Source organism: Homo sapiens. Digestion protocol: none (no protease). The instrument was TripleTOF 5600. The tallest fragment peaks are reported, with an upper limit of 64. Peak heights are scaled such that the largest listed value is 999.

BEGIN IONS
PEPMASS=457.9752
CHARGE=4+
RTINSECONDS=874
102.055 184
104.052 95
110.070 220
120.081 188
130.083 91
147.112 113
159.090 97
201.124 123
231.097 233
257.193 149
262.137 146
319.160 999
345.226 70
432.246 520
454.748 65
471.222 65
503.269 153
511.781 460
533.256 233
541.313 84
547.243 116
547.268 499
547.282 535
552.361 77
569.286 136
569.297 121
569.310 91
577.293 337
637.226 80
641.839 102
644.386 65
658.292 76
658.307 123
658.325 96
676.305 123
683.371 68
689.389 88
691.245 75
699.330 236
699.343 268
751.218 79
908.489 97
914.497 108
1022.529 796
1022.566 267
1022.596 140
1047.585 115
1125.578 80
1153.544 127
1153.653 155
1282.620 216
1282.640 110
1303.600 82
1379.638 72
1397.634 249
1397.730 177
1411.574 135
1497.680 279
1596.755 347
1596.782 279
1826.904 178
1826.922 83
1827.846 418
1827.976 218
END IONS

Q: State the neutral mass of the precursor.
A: Computed: 1827.872 Da. Method: (m/z − 1.00728) × 4.

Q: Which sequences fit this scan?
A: NPKIVHAFDMEDLGDK, probability 99%

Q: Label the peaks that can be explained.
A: 147.11 = y1 | 262.14 = y2 | 319.16 = y3 | 432.25 = y4 | 547.27 = y5 | 676.31 = y6 | 552.36 = b5 | 1022.53 = b9 | 511.78 = b9^2 | 577.29 = b10^2 | 1282.62 = b11 | 1397.63 = b12 | 699.33 = b12^2 | 658.31 = y6-H2O | 503.27 = b9-NH3^2 | 1379.64 = b12-H2O | 102.06 = E immonium | 104.05 = M immonium | 110.07 = H immonium | 120.08 = F immonium

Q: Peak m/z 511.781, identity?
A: The peak at m/z 511.781 comes from b9^2, that is, the first 9 residues (NPKIVHAFD), charge 2+.

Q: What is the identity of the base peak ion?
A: The identity of the m/z 319.160 peak is y3: the last 3 residues (GDK), charge 1+.

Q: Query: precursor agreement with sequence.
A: The calculated m/z comes out at 457.9779, for an error of -5.9 ppm.